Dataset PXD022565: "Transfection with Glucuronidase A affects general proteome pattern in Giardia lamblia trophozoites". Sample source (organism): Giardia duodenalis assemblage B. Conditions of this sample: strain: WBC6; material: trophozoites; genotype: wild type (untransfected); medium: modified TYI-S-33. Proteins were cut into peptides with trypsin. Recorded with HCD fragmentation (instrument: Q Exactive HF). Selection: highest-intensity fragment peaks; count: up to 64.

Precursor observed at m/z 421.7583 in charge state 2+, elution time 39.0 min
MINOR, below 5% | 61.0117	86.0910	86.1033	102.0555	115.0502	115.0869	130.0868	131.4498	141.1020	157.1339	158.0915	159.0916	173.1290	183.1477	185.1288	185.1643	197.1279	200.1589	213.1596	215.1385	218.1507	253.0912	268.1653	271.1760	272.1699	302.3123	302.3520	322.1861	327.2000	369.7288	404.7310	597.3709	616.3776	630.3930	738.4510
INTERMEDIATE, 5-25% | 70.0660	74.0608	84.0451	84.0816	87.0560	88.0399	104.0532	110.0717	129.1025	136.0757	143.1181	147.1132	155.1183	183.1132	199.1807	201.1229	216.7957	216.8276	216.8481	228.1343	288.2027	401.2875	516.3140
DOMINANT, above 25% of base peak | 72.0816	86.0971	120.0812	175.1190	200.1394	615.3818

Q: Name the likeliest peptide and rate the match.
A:
#1 NLVDILR (confidence 0.95)
#2 INVEVIR (confidence 0.05)

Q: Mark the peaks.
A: 72.08 immonium V | 86.10 immonium L/I | 87.06 a1 | 88.04 immonium D | 158.09 y1-NH3 | 175.12 y1 | 185.16 LV-CO internal | 200.14 a2 | 213.16 LV internal | 228.13 b2 | 271.18 y2-NH3 | 288.20 y2 | 327.20 b3 | 401.29 y3 | 516.31 y4 | 597.37 y5-H2O | 615.38 y5